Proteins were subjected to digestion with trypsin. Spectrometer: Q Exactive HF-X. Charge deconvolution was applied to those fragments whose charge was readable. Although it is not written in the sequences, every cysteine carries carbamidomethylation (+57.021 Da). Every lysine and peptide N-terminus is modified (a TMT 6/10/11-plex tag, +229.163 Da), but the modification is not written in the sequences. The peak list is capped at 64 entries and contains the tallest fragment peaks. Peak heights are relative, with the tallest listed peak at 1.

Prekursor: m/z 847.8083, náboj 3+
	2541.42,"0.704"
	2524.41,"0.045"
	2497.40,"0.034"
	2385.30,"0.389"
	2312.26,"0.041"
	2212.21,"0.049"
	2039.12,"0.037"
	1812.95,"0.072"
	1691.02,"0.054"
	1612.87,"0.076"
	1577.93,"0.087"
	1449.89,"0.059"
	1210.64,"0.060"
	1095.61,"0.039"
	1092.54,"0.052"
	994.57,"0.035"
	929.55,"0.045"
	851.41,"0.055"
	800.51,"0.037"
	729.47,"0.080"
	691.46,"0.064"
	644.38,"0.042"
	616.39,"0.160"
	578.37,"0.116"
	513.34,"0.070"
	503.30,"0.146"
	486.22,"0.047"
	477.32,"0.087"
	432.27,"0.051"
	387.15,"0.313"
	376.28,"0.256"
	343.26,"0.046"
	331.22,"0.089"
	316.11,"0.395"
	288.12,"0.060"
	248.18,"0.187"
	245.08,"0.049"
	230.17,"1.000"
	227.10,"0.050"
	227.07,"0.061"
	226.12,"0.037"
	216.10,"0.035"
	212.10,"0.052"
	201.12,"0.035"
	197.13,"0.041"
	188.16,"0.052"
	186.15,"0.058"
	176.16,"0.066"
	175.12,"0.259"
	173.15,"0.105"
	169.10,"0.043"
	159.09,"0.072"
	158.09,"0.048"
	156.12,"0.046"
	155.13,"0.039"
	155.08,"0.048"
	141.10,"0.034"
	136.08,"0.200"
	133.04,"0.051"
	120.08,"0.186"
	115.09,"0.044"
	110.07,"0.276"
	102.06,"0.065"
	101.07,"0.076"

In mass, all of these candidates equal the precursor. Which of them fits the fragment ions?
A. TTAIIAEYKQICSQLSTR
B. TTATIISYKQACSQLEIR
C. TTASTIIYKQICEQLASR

Choice A, TTAIIAEYKQICSQLSTR.

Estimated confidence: 99%
Fragment matches:
mz,ion
101.07,imm Q
102.06,imm E
133.04,imm C(cam)
136.08,imm Y
158.09,y1-NH3
175.12,y1
230.17,tag ion
331.22,b1
432.27,b2
503.30,b3
616.39,b4
729.47,b5
800.51,b6
851.41,y7
929.55,b7
1092.54,y9
1449.89,b9
1577.93,b10
1612.87,y11
1691.02,b11
1812.95,y13
2039.12,y15
2541.42,prec